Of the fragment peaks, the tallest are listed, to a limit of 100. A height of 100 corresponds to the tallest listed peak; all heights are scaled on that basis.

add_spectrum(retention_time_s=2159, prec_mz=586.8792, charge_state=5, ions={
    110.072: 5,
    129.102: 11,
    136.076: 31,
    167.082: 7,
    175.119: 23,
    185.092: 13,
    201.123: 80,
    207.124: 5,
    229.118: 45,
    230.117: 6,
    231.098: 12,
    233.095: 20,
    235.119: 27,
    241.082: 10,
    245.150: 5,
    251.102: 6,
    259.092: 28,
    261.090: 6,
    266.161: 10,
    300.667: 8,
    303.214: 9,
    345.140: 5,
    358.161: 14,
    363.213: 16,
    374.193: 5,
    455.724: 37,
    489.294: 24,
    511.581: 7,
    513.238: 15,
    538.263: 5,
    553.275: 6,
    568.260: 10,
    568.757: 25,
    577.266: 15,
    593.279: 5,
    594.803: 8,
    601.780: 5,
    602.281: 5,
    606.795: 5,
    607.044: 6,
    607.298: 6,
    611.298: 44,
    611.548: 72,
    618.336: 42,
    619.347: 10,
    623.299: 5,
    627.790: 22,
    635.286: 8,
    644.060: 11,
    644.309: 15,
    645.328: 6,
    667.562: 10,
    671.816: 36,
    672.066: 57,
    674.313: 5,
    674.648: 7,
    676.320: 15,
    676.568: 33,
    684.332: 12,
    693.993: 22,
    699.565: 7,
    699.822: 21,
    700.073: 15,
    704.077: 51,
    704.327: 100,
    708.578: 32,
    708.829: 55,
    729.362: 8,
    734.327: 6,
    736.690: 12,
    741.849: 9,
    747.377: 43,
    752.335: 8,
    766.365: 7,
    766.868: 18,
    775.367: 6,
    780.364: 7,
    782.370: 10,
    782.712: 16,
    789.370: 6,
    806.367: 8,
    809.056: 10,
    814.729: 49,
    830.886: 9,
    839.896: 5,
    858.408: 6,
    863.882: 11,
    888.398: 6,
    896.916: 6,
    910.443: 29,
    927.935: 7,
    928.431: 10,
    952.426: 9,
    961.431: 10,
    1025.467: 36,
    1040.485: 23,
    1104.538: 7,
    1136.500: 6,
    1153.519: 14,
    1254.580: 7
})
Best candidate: VEEMPHKPQKDEDLTQDYEEWKR, high
Elemental formula: C127H192N34O44S | Theoretical neutral mass: 2929.3552 Da | Error: +1.5 ppm | Share of listed intensity explained: 51% | Species: Homo sapiens | Neutral mass: 2929.360 Da | Order not fixed by the main ion series: V1-E2, P5-H6, P8-Q9
Annotated peaks: 175.119 (y1), 303.214 (y2), 489.294 (y3), 245.150 (y3++), 618.336 (y4), 747.377 (y5), 374.193 (y5++), 910.443 (y6), 455.724 (y6++), 1025.467 (y7), 513.238 (y7++), 1153.519 (y8), 577.266 (y8++), 1254.580 (y9), 627.790 (y9++), 684.332 (y10++), 741.849 (y11++), 806.367 (y12++), 863.882 (y13++), 927.935 (y14++), 1040.485 (y16++), 693.993 (y16+++), 1104.538 (y17++), 736.690 (y17+++), 814.729 (y19+++), 858.408 (y20+++), 229.118 (b2), 358.161 (b3), 674.313 (b17+++), 300.667 (y4-H2O++), 729.362 (y5-H2O), 1136.500 (y8-NH3), 568.260 (y8-H2O++), 568.757 (y8-NH3++), 201.123 (a2), 207.124 (int. PH-CO), 231.098 (int. EE-CO), 233.095 (int. EM-CO), 235.119 (int. PH), 241.082 (int. EE-H2O), 259.092 (int. EE), 261.090 (int. EM), 266.161 (int. HK), 345.140 (int. TQD), 363.213 (int. PHK), 110.072 (immonium H), 136.076 (immonium Y), 674.648 (b17+++ 13C), 928.431 (y14++ 13C)

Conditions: Taxon: Homo sapiens. Cleaved with trypsin. Fragmentation: HCD.